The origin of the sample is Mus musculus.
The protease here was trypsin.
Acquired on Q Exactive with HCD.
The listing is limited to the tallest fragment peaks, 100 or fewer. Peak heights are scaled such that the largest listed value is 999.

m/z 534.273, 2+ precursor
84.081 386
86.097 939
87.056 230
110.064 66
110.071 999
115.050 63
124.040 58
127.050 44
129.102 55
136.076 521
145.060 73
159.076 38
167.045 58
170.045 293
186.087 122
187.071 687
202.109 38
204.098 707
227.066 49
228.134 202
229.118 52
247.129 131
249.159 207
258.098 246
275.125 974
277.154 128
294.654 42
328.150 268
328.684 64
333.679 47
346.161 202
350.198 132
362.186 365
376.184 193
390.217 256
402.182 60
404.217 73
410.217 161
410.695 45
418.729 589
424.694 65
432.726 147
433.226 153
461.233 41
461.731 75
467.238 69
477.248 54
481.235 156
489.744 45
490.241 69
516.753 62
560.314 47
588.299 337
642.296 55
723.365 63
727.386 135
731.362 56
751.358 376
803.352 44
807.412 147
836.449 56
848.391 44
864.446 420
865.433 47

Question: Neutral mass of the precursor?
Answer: 1066.531 Da [(m/z − 1.00728) × 2].

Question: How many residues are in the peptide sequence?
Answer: The peptide has 8 residues.

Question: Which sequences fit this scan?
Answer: HHAK(gg)YLNA
Posterior probability: 99%
Other contenders: none close

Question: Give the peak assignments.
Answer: Imm-L/I 86.097; Imm-N 87.056; Imm-H 110.071; Imm-Y 136.076; y_2-18 186.087; y_2-17 187.071; y_2 204.098; int. LN 228.134; a_2 247.129; int. YL-28 249.159; b_2 275.125; int. YL 277.154; b_4(2+) 294.654; b_3-18 328.150; b_3 346.161; b_5(2+) 376.184; b_6(2+) 432.726; b_6(2+) M+1 433.226; int. AK(gg)Y 477.248; b_7-17(2+) 481.235; b_7(2+) 489.744; b_4 588.299; a_5 723.365; b_5 751.358; a_6 836.449; b_6 864.446

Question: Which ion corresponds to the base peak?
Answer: That's Imm-H at m/z 110.071, in other words the immonium ion of histidine.

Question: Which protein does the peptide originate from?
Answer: S-formylglutathione hydrolase (Esd, Q9R0P3), residues 275 to 282.

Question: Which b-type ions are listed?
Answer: b2, b3, b4, b5, b6 and b7.